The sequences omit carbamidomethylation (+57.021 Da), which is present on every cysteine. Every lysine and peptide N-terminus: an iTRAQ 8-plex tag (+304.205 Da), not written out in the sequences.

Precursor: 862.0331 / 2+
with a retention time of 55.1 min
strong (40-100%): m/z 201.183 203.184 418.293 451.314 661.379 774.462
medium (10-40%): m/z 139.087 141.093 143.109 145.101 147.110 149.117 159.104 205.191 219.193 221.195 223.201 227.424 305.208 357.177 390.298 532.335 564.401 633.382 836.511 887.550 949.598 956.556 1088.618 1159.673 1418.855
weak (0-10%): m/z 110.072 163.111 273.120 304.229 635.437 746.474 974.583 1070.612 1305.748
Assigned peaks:
451.314: y(1) +K
564.401: y(2) +L
635.437: y(3) +A
836.511: y(5) +SN
949.598: y(6) +L
1305.748: y(9) +NEI
418.293: b(1) +I
532.335: b(2) +N
661.379: b(3) +E
774.462: b(4) +I
887.550: b(5) +L
974.583: b(6) +S
1088.618: b(7) +N
1159.673: b(8) +A
956.556: b(6)-18
1070.612: b(7)-18
390.298: a(1)
633.382: a(3)
273.120: int(SNA)
357.177: int(NEI)
Interpretation: INEILSNALK
Estimated confidence: 99%
Also possible: none found
Error: +0.9 ppm; Matched intensity: 54%; Backbone bonds with an ion: 9 of 9; Precursor neutral mass: 1722.052 Da

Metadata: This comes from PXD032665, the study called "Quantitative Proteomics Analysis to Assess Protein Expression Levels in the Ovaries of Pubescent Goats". The sample under study is from Capra hircus. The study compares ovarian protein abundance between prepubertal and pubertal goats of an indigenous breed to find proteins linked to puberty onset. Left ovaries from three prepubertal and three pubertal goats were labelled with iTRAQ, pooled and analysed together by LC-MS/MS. Sample conditions: strain: Anhui white goat; material: ovary; itraq mix: prepubertal and pubertal ovaries. The peptides result from digestion with trypsin. The measurements were made on Q Exactive HF.